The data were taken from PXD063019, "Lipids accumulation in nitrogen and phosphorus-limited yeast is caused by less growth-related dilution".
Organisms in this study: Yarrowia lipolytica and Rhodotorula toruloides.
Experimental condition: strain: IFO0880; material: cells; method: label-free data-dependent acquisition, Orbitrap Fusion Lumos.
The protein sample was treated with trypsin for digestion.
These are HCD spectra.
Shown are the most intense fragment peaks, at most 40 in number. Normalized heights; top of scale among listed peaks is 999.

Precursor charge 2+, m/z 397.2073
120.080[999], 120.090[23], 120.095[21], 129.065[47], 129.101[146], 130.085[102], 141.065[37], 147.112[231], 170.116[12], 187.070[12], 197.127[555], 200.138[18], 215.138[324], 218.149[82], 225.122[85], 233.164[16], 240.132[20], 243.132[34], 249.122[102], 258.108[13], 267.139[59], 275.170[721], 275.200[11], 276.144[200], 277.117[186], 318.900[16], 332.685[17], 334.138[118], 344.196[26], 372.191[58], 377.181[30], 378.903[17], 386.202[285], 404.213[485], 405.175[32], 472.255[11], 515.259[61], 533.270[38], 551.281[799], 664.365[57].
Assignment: ELFEGAK
Confidence: 99%
Next best: -
Mods: none
Elemental formula: C36H56N8O12
Theoretical neutral mass: 792.4018 Da
Precursor error: -2.2 ppm
Share of listed intensity explained: 86%
Bonds covered: 6 of 6
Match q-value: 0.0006
Observed mass: 792.400 Da
Stretches of unproven order: none
Ion assignments:
147.112,y1
218.149,y2
275.170,y3
404.213,y4
551.281,y5
276.144,y5^2
664.365,y6
332.685,y6^2
243.132,b2
129.101,y1-H2O
130.085,y1-NH3
200.138,y2-H2O
386.202,y4-H2O
533.270,y5-H2O
267.139,y5-H2O^2
225.122,b2-H2O
372.191,b3-H2O
215.138,a2
129.065,internal-GA
187.070,internal-EG
249.122,internal-FE-CO
258.108,internal-EGA
277.117,internal-FE
334.138,internal-FEG
405.175,internal-FEGA
120.080,imm F